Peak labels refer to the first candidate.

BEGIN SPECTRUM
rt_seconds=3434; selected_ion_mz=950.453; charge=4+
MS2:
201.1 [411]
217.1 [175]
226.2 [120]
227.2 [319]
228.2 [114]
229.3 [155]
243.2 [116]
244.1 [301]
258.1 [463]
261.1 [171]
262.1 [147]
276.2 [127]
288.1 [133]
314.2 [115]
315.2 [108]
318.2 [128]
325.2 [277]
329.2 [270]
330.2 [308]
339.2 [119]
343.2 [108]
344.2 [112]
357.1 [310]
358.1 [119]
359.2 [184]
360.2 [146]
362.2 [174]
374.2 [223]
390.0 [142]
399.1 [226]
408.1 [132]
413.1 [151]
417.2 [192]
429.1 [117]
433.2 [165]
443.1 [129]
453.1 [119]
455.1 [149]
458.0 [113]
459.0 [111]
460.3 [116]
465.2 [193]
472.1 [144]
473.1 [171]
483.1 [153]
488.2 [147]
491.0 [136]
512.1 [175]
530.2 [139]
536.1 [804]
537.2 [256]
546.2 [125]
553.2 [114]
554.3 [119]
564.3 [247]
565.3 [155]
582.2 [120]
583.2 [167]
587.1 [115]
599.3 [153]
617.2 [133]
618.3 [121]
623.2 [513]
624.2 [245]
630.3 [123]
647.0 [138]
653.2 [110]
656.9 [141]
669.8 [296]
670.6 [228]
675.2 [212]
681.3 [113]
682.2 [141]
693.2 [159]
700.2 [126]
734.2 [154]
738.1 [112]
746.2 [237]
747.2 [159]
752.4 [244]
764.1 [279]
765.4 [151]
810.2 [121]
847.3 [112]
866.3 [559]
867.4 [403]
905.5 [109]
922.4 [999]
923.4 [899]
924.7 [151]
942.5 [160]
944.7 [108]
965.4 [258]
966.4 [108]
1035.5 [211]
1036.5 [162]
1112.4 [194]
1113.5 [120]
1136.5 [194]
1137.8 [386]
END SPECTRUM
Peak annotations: 201.1: b2, 276.2: y2, 288.1: b3, 399.1: b4-H2O, 417.2: b4, 530.2: b5, 536.1: y4, 537.2: y4 M+1, 623.2: y5, 624.2: y5 M+1, 675.2: b6-H2O, 693.2: b6, 752.4: y6, 866.3: y7, 965.4: y8, 966.4: y8 M+1, 1112.4: y9
First choice: TVSELYAPINGTVVEVNEDLDDSPEFVNESPYEK
How sure: highly likely, 90%
Mods: none
Calculated mass: 3797.7683 Da
Matched intensity: 23%
Bond coverage: 12 of 33
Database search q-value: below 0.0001
Protein match: Glycine cleavage system H protein (gcvH, O32174)
Location: 64-97
Residues the ladder does not order: T1-V2, A7-E25, P31-Y32, E33-K34

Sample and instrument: Species: Bacillus subtilis subsp. subtilis NCIB 3610 = ATCC 6051 = DSM 10. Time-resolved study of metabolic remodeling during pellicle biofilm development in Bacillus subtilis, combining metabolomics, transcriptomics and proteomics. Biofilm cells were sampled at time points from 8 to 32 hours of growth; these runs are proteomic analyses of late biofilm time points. Experimental condition: strain: NCIB 3610; material: pellicle biofilm cells; time: 28 h. Digestion enzyme: trypsin. The fragmentation method was HCD. Expect fragment mass errors of up to 0.5 m/z.